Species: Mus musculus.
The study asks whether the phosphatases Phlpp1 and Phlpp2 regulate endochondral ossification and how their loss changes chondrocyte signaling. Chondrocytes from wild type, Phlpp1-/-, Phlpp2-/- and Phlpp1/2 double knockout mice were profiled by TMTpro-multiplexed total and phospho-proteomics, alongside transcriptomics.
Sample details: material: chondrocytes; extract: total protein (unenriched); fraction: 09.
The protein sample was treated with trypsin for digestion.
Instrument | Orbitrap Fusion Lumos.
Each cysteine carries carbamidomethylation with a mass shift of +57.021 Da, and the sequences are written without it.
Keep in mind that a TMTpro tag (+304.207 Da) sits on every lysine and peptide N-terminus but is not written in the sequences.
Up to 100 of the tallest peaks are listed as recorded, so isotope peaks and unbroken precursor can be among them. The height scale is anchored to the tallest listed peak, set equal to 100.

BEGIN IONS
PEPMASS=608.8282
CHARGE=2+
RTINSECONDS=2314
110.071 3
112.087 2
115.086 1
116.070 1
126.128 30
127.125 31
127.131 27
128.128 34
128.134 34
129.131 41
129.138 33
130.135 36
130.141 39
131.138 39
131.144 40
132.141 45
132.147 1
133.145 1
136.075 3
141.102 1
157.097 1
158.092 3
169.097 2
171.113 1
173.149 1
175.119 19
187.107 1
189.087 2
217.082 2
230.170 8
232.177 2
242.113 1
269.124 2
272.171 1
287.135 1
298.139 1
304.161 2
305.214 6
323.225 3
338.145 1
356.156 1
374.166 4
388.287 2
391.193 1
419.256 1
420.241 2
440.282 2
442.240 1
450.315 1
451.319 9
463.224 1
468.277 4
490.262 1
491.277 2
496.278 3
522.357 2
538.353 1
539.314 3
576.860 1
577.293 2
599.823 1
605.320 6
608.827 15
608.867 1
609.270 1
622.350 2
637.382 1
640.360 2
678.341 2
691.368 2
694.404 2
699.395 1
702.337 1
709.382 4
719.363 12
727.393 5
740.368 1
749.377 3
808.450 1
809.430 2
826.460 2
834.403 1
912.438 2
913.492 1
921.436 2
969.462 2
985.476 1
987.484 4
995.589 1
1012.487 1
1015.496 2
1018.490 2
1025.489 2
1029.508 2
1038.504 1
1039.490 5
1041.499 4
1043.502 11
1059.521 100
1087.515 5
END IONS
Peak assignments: reporter ion (132.141); reporter ion (129.131); reporter ion (131.144); reporter ion (130.141); reporter ion (131.138); reporter ion (130.135); reporter ion (128.128); reporter ion (128.134); reporter ion (129.138); reporter ion (127.125); reporter ion (126.128); reporter ion (127.131); y1 (175.119); prec++ (608.827); intact tag (305.214); b4 (727.393); b1 (468.277); y3-NH3 (374.166); b4-H2O (709.382); immonium Y (136.075); y1-NH3 (158.092); y7 (749.377); b2 (539.314); b3 (640.360); y2 (304.161); a1 (440.282); y6 (678.341); y5 (577.293); b5 (826.460); immonium R-NH3 (112.087); b3-H2O (622.350); prec-H2O++ (599.823); y2-NH3 (287.135); y3 (391.193); reporter ion (132.147); y4 (490.262); b6 (913.492); b5-H2O (808.450); reporter ion (133.145); a4 (699.395)
Proposed peptides: {"YATSVSER": 0.99}
PTMs: only the fixed ones | Calculated monoisotopic mass: 1215.6420 Da | Mass error: -0.1 ppm | Intensity explained: 68% | Bonds covered: 7 of 7 | Source protein: Rab11 family-interacting protein 1 (Rab11fip1, Q9D620) | Position in protein: 52-59 | Organism: Mus musculus | Measured neutral mass: 1215.642 Da | Order not shown by the fragments: none